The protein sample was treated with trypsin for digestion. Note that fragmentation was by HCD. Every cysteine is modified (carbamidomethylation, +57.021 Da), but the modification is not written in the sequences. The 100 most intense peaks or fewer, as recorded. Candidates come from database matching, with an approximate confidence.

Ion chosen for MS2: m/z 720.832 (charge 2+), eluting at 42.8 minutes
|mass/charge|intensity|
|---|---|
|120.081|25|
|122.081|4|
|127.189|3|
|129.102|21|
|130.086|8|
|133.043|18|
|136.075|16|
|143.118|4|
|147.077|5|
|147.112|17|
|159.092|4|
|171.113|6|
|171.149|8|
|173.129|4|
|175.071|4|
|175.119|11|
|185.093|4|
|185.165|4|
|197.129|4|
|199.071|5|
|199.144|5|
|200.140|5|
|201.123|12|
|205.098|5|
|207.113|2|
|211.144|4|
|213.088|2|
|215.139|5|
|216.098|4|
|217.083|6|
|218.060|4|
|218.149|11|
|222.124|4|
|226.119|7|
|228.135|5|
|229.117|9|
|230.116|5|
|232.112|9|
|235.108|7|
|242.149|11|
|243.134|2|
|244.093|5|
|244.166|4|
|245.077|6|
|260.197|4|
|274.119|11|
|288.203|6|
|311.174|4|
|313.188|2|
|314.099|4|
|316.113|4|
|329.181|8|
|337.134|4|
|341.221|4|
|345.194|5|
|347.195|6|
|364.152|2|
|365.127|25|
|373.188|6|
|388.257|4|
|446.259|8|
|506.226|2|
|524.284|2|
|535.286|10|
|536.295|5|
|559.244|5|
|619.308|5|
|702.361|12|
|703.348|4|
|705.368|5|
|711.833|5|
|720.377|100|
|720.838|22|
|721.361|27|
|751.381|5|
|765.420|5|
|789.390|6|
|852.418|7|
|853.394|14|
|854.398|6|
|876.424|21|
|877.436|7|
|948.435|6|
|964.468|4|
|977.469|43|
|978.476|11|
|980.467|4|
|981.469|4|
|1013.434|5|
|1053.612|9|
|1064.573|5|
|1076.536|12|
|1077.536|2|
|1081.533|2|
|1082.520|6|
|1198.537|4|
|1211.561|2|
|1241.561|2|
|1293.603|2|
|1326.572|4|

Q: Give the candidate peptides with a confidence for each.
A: FGCVTGNCVVEAK
Est. probability: 0.99

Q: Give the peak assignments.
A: imm(F) at 120.081; y1-18 at 129.102; y1-17 at 130.086; imm(C(cam)) at 133.043; y1 at 147.112; y2-18 at 200.140; y2-17 at 201.123; b2 at 205.098; y2 at 218.149; y3-18 at 329.181; a3 at 337.134; y3 at 347.195; b3 at 365.127; y4 at 446.259; y6 at 705.368; parent-18^2 at 711.833; y8 at 876.424; y9 at 977.469; y9 isotope at 978.476; y10 at 1076.536; y10 isotope at 1077.536; y12 at 1293.603

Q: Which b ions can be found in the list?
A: b2 and b3.